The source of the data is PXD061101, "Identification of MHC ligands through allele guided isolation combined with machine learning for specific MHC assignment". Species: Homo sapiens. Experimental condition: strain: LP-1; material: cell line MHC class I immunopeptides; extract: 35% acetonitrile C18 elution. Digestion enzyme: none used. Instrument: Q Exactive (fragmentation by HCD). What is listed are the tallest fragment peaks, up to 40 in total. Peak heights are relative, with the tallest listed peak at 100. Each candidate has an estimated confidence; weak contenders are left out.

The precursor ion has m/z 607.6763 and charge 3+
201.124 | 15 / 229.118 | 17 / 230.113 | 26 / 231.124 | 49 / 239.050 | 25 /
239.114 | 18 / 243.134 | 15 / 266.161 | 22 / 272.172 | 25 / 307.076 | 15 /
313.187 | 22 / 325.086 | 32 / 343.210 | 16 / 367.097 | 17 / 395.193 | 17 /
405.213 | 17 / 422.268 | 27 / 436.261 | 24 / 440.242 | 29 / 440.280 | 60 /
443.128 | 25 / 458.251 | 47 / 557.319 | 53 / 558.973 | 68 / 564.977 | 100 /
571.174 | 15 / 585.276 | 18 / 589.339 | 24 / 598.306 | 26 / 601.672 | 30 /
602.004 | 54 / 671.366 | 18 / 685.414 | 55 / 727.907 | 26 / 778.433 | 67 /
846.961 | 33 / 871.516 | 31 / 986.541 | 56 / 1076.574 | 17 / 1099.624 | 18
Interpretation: KHTLNQIDSVKVWPR
Estimated confidence: high
PTMs: none | Elemental formula: C82H133N25O22 | Mass error: +0.8 ppm | Bond coverage: 11 of 14 | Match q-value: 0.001 | Protein match: Alpha-2-HS-glycoprotein (AHSG, P12763) | Position in protein: 57-71 | Taxon: Bos taurus | Precursor neutral mass: 1820.007 Da | Order not shown by the fragments: N5-Q6, S9-V10, P14-R15
Peak annotations: int(ID-CO) 201.12, int(ID) 229.12, int(HT) 239.11, b2 266.16, y2 272.17, y5²⁺ 343.21, y7²⁺ 436.26, y3-H2O 440.24, y3 458.25, y4 557.32, y14³⁺ 564.98, precursor-H2O³⁺ 601.67, precursor-NH3³⁺ 602.00, y11²⁺ 671.37, y5 685.41, y12²⁺ 727.91, y13²⁺ 778.43, y14²⁺ 846.96, y7 871.52, y8 986.54, y9 1099.62